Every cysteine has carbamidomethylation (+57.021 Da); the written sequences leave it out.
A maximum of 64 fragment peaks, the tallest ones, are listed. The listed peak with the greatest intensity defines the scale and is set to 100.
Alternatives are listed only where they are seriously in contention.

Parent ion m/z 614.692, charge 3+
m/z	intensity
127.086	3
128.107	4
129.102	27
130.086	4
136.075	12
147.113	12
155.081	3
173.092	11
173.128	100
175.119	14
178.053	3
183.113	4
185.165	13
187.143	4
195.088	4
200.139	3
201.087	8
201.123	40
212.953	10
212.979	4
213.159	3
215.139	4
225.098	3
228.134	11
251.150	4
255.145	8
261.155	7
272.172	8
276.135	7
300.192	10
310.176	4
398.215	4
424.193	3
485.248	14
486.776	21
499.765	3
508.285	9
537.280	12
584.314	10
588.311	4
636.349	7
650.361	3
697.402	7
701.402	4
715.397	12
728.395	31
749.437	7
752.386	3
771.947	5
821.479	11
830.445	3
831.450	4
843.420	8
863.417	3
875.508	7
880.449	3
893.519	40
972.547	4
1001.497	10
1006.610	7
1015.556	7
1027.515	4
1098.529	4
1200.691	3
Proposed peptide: TVVITQGHLPVIVSHGGK (99%)
Mods: none | Share of listed intensity explained: 57% | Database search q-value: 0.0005 | Source protein: Adenosine kinase (DPMN_025566, A0A9D4LPI6) | Protein's organism: Dreissena polymorpha | Measured neutral mass: 1841.054 Da
Fragment matches: 147.113 = y1, 261.155 = y3, 398.215 = y4, 485.248 = y5, 584.314 = y6, 697.402 = y7, 893.519 = y9, 1006.610 = y10, 1200.691 = y12, 715.397 = y14²⁺, 771.947 = y15²⁺, 821.479 = y16²⁺, 201.123 = b2, 300.192 = b3, 129.102 = y1-H2O, 130.086 = y1-NH3, 875.508 = y9-H2O, 183.113 = b2-H2O, 173.128 = a2, 185.165 = int(VI-CO), 187.143 = int(IT-CO), 195.088 = int(GH), 213.159 = int(VI), 215.139 = int(IT), 225.098 = int(SH), 251.150 = int(HL), 424.193 = int(TQGH)

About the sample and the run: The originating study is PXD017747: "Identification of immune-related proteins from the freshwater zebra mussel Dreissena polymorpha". Sample origin: Dreissena polymorpha. Digestion enzyme: trypsin. Instrument of acquisition: Q Exactive HF.